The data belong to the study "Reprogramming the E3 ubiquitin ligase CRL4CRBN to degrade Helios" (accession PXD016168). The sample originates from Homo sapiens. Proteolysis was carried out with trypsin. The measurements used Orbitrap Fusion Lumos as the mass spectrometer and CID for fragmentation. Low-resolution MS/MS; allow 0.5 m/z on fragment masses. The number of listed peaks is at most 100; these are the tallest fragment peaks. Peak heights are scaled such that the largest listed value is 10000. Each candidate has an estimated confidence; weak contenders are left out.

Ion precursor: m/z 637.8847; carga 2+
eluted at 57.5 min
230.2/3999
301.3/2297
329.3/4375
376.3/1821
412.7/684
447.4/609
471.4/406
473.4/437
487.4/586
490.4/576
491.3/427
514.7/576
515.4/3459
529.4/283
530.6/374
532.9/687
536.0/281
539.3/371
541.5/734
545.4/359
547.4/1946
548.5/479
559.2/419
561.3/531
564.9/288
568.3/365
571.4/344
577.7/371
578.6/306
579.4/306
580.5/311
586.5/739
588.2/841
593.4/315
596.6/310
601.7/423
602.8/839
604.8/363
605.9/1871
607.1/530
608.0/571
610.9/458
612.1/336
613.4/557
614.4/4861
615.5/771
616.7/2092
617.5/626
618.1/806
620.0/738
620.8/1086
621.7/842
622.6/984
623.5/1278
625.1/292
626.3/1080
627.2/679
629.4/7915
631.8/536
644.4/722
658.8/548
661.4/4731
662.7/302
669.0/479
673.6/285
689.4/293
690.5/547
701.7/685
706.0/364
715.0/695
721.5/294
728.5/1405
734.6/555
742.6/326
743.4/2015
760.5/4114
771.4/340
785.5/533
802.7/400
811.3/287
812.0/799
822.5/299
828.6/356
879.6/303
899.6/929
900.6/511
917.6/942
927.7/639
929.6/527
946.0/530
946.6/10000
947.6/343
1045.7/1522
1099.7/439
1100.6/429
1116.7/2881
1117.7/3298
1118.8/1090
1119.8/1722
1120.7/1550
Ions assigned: 376.3 (y1) | 490.4 (y2) | 547.4 (y3) | 661.4 (y4) | 760.5 (y5) | 946.6 (y6) | 329.3 (b1) | 515.4 (b2) | 614.4 (b3) | 728.5 (b4) | 785.5 (b5) | 899.6 (b6) | 529.4 (y3-18) | 644.4 (y4-17) | 743.4 (y5-17) | 929.6 (y6-17) | 301.3 (a1) | 487.4 (a2) | 586.5 (a3) | 629.4 (precursor-18^2) | 548.5 (y3+i) | 615.5 (b3+i) | 900.6 (b6+i) | 947.6 (y6+i)
Leading candidate: (tmt)-VWVNGNK(tmt), probability 99%
Mods: a TMT 6/10/11-plex tag on the N-terminus and a TMT 6/10/11-plex tag on K7 | Intensity explained: 50% | Cleavages seen: 6 of 6 | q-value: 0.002 | Protein's organism: Homo sapiens | Precursor neutral mass: 1273.755 Da